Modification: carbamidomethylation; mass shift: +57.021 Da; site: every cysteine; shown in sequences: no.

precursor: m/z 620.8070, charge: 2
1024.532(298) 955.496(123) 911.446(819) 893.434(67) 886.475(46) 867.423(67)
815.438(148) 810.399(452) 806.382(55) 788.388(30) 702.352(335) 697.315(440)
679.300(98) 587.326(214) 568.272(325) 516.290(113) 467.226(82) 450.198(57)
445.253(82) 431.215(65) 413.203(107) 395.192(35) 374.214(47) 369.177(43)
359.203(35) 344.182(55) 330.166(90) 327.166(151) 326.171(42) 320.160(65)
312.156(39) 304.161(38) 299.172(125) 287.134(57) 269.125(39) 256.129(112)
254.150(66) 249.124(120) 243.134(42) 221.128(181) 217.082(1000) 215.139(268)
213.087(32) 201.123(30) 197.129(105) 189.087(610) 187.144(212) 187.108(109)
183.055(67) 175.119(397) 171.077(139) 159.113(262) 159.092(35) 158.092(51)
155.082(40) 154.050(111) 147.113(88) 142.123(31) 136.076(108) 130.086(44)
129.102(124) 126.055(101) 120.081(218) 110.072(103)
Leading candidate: SEITLETYER (99%)
Mods: none; Monoisotopic mass: 1239.5983 Da; Cleavages seen: 8 of 9; Residues whose order the peaks leave open: S1-E2
Matched peaks: 136.076 is Imm-Y, 158.092 is y1-17, 175.119 is y1, 187.144 is int(IT-28), 189.087 is a2, 197.129 is int(IT-18), 215.139 is int(IT), 217.082 is b2, 243.134 is int(EI), 287.134 is y2-17, 304.161 is y2, 312.156 is b3-18, 326.171 is int(EIT-18), 330.166 is b3, 344.182 is int(EIT), 413.203 is b4-18, 431.215 is b4, 450.198 is y3-17, 467.226 is y3, 568.272 is y4, 679.300 is y5-18, 697.315 is y5, 810.399 is y6, 893.434 is y7-18, 911.446 is y7, 1024.532 is y8

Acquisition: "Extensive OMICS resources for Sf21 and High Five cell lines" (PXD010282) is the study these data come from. The study's record names Spodoptera frugiperda and Trichoplusia ni. The sample: strain: Sf21; material: cells; extract: tryptic peptides, high pH reversed-phase prefractionated; method: MaxQuant Andromeda peak list, HCD FTMS. Digestion was done with trypsin. Fragment m/z values are singly charged equivalents where a charge could be assigned, and as recorded otherwise.